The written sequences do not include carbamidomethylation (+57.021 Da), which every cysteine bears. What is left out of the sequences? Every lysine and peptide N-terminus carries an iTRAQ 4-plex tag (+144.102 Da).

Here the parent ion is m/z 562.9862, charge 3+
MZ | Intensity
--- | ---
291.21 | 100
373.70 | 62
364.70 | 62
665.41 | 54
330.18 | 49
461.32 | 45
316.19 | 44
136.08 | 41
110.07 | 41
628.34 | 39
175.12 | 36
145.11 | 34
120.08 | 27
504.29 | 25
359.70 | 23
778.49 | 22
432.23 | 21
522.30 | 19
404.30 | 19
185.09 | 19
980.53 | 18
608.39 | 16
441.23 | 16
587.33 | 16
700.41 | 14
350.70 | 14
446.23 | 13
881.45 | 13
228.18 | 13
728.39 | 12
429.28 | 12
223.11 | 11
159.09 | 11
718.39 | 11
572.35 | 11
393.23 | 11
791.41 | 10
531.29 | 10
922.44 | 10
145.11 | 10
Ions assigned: 110.07 is H immonium | 120.08 is F immonium | 136.08 is Y immonium | 145.11 is whole tag | 291.21 is y1 | 330.18 is b4++ | 364.70 is b5-H2O++ | 373.70 is b5++ | 404.30 is y2 | 446.23 is b6-H2O++ | 461.32 is y3 | 504.29 is b3-H2O | 522.30 is b3 | 608.39 is y4 | 665.41 is y5 | 728.39 is b5-H2O | 778.49 is y6
Putative peptide: LYTHSYLGFGLK
P(correct): 99%
Modifications: only the fixed ones
Calculated monoisotopic mass: 1685.9385 Da
Backbone bonds with an ion: 9 of 11
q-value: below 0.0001
Protein match: Ectonucleoside triphosphate diphosphohydrolase 5 (Entpd5, Q9WUZ9)
Taxon: Mus musculus

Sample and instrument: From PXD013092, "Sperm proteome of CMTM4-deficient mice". Sample organism: Mus musculus. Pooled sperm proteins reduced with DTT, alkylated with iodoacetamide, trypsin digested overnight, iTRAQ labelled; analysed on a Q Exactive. Experimental condition: material: sperm; itraq mix: Cmtm4 knockout and wild type. Digestion protease: trypsin. Data acquired on Q Exactive.